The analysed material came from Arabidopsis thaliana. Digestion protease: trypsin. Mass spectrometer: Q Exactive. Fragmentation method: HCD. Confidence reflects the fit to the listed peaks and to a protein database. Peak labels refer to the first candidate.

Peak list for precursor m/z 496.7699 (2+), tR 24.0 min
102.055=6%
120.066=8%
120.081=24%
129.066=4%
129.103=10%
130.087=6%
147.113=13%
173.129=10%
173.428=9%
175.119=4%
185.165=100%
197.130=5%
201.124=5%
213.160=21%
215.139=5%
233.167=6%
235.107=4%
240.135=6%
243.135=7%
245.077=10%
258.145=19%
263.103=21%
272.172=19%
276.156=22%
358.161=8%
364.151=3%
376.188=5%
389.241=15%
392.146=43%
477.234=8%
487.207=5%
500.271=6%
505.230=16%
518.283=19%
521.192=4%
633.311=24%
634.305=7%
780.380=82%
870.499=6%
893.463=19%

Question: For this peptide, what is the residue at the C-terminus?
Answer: K (lysine).

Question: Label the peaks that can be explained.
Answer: 147.113 is y1 +K | 276.156 is y2 +E | 389.241 is y3 +I | 518.283 is y4 +E | 633.311 is y5 +D | 780.380 is y6 +F | 893.463 is y7 +L | 213.160 is b2 +VL | 129.103 is y1-H2O | 130.087 is y1-NH3 | 258.145 is y2-H2O | 500.271 is y4-H2O | 185.165 is a2 | 215.139 is EI-CO internal | 235.107 is FD-CO internal | 243.135 is EI internal | 245.077 is DE internal | 263.103 is FD internal | 358.161 is DEI internal | 376.188 is LFD internal | 392.146 is FDE internal | 487.207 is DEIE internal | 505.230 is LFDE internal | 102.055 is immonium E | 120.081 is immonium F

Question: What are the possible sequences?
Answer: VLFDEIEK
Certainty: 0.99
Also possible: none

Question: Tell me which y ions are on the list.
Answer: y1, y2, y3, y4, y5, y6 and y7.

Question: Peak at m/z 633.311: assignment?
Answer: m/z 633.311 is y5: the last 5 residues (DEIEK), charge 1+.

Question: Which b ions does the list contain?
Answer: b2.

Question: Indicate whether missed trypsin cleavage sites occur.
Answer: No missed sites.